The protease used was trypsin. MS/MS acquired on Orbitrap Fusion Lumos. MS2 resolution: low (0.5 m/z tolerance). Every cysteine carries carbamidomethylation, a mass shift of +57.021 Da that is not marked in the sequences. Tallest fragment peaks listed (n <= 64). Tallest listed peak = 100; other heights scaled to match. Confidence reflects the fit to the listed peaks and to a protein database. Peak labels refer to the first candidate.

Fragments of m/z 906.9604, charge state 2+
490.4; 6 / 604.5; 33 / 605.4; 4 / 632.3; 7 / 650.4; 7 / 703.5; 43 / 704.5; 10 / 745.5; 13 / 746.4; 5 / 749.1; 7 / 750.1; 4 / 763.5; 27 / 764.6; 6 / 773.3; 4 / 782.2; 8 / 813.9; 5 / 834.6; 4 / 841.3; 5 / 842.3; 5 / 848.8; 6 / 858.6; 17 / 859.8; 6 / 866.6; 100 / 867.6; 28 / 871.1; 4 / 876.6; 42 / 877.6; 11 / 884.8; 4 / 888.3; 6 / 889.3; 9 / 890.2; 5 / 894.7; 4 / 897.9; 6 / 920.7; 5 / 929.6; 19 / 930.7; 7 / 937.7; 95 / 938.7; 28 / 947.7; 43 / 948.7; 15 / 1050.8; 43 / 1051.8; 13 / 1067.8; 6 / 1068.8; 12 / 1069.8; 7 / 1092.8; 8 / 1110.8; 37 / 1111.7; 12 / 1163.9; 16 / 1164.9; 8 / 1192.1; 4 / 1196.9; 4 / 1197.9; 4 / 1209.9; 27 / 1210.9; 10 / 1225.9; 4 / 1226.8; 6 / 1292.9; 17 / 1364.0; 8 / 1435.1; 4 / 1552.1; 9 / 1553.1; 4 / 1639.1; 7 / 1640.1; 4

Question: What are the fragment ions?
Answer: 866.6 -> y7 | 937.7 -> y8 | 703.5 -> y6 | 947.7 -> b9 | 1050.8 -> y9 | 876.6 -> b8 | 1110.8 -> b10 | 604.5 -> y5 | 938.7 -> y8 M+1 | 867.6 -> y7 M+1 | 763.5 -> b7 | 1209.9 -> b11 | 929.6 -> b9-H2O | 858.6 -> b8-H2O | 1292.9 -> y11 | 1163.9 -> y10 | 948.7 -> b9 M+1 | 1051.8 -> y9 M+1 | 745.5 -> b7-H2O | 1111.7 -> b10 M+1 | 877.6 -> b8 M+1 | 1210.9 -> b11 M+1 | 704.5 -> y6 M+1 | 1552.1 -> b14 | 782.2 -> y14++ | 1092.8 -> b10-H2O | 1364.0 -> y12 | 1164.9 -> y10 M+1 | 632.3 -> b6-H2O | 650.4 -> b6 | 1639.1 -> b15 | 490.4 -> y4 | 859.8 -> b8-H2O M+1 | 764.6 -> b7 M+1 | 920.7 -> y8-NH3 | 1553.1 -> b14 M+1 | 605.4 -> y5 M+1 | 1435.1 -> y13 | 1640.1 -> b15 M+1

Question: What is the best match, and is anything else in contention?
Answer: SYQAAELIAYVNDISR
Reliability: very high

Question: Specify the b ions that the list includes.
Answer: b6, b7, b8, b9, b10, b11, b14 and b15.

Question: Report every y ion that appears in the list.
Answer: y4, y5, y6, y7, y8, y9, y10, y11, y12, y13 and y14.